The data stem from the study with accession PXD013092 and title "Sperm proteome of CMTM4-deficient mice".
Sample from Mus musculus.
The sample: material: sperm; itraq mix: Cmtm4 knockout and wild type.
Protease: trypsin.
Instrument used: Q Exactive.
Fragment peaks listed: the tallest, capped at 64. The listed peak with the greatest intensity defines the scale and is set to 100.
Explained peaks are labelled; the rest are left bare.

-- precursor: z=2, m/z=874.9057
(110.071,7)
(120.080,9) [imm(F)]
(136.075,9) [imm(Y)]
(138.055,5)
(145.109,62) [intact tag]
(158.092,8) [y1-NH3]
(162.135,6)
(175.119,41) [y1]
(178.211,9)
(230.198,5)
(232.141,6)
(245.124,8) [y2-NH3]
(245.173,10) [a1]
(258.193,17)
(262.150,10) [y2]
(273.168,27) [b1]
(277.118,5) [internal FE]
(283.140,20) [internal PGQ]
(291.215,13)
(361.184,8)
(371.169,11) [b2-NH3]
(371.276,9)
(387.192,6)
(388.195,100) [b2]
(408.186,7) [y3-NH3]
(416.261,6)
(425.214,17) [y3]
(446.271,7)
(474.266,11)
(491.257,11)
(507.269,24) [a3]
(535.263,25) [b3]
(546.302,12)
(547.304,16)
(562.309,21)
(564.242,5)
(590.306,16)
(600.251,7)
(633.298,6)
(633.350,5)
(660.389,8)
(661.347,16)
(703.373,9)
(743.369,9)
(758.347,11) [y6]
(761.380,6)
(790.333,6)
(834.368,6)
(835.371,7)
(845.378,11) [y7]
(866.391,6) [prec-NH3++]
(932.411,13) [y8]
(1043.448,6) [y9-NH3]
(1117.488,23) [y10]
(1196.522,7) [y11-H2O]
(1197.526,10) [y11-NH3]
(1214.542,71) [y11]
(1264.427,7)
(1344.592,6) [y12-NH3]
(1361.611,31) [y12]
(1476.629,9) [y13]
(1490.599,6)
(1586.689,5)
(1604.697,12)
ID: (itraq4)-QDFPGQSSGFEYSR
Estimated confidence: 0.99
Other possibilities: none found
Chemical formula: C74[13C]3H109N20[15N]O26
Monoisotopic mass: 1747.7924 Da
Share of listed intensity explained: 66%
Bonds covered: 10 of 13
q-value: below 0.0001
Protein: Cystathionine gamma-lyase (Cth, Q8VCN5)
Measured neutral mass: 1747.797 Da